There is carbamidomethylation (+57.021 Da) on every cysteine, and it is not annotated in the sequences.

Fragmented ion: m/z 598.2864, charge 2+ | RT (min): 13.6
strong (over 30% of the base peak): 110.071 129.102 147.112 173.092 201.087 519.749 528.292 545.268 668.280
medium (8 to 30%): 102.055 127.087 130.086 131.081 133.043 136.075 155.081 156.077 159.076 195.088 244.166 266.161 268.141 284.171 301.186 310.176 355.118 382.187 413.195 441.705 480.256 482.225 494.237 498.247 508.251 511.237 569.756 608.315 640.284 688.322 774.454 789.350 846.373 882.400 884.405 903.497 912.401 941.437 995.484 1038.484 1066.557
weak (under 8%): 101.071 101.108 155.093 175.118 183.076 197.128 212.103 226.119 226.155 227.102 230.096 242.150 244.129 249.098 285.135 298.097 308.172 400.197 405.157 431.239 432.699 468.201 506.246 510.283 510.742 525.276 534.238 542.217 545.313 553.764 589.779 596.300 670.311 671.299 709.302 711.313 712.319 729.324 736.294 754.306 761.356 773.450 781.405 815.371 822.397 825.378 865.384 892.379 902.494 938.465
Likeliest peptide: AELGHCPFHK 0.99
Neutral mass: 1194.558 Da
Termini: one end was not made by the enzyme
Labelled peaks: y1 (147.11), y2 (284.17), y3 (431.24), y4 (528.29), y5 (688.32), y6 (825.38), y6²⁺ (413.20), y7 (882.40), y7²⁺ (441.71), y8 (995.48), y8²⁺ (498.25), b2 (201.09), b5 (508.25), b6 (668.28), b8 (912.40), y1-H2O (129.10), y1-NH3 (130.09), y2-H2O (266.16), y4-H2O (510.28), y5-NH3 (671.30), y9-H2O²⁺ (553.76), b2-H2O (183.08), a2 (173.09), a5 (480.26), a6 (640.28), a8 (884.41), p-NH3²⁺ (589.78), int(LGH) (308.17), int(GHC) (355.12), int(PFH) (382.19), int(CPF) (405.16), int(LGHC) (468.20), int(HCPF) (542.22), imm K (101.11), imm E (102.06), imm H (110.07), imm C(cam) (133.04)

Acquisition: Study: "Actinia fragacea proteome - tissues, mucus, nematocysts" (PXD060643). The sample derives from Actinia fragacea. Conditions of this sample: extract: SDT buffer protein extract, trypsin digest. Digest: trypsin. Tandem mass spectra were obtained on Q Exactive HF.